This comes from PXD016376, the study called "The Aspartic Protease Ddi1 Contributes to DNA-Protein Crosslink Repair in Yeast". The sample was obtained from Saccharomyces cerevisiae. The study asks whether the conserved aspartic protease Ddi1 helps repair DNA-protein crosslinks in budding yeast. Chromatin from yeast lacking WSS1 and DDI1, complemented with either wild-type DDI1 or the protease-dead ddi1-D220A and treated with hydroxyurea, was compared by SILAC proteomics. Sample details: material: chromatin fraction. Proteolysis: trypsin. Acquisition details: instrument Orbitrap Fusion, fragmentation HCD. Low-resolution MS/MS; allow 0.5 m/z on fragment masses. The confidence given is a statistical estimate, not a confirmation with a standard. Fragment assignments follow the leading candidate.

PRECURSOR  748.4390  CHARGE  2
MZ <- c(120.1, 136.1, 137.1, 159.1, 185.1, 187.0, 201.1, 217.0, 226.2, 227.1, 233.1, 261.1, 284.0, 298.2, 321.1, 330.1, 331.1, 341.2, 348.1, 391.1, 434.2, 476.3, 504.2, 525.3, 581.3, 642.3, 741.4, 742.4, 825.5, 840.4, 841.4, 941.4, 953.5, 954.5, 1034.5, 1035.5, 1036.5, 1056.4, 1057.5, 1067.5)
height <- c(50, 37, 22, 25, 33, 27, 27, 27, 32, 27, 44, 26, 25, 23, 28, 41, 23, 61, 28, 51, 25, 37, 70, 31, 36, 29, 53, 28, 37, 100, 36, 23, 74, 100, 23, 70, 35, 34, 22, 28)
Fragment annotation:
y1 +R[+10.0083] 185.1
y6 642.3
y7 +V 741.4
y8 +V 840.4
y9 +L 953.5
b6-18 525.3
y7 M+1 742.4
y8 M+1 841.4
Candidates, best first: {"AGLTSILVVTDVAAR[+10.0083]": 0.90}
Modified residues: a heavy SILAC label on R15 | Theoretical neutral mass: 1494.8645 Da | Precursor error: -0.7 ppm | Share of listed intensity explained: 25% | Organism: Saccharomyces cerevisiae | Neutral mass: 1494.863 Da | Stretches of unproven order: A1-I6, T10-A14